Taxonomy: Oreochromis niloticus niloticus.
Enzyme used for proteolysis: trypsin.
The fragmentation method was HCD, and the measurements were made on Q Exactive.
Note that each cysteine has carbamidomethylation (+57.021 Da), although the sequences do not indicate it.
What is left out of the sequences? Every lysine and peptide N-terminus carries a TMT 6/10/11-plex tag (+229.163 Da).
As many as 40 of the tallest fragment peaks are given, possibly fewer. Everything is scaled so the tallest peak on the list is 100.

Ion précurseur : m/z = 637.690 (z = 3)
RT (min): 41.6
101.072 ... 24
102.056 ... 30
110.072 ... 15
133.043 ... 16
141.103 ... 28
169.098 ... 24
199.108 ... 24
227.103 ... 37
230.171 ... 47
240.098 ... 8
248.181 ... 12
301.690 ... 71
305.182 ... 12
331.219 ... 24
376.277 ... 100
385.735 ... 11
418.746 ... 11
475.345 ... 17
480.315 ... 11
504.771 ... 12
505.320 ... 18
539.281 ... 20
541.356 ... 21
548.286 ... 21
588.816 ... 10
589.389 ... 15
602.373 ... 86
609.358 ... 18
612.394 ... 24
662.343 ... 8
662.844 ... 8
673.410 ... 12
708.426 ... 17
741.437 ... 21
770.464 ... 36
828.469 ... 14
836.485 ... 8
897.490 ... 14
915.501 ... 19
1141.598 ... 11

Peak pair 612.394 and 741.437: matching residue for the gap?
Measured gap 129.043 versus residue mass 129.043: a match to glutamate (E).

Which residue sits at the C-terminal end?
Lysine (K)

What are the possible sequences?
TPLAESSPEPAPEK, 0.99

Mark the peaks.
y1 at 376.277; y2 at 505.320; y3 at 602.373; y3 2+ at 301.690; y4 at 673.410; y5 at 770.464; y5 2+ at 385.735; b1 at 331.219; b3 at 541.356; b4 at 612.394; b5 at 741.437; b6 at 828.469; b7 at 915.501; b9 at 1141.598; b7-H2O at 897.490; int. PA-CO at 141.103; int. PA at 169.098; int. PE-CO at 199.108; int. PE at 227.103; imm E at 102.056; whole tag at 230.171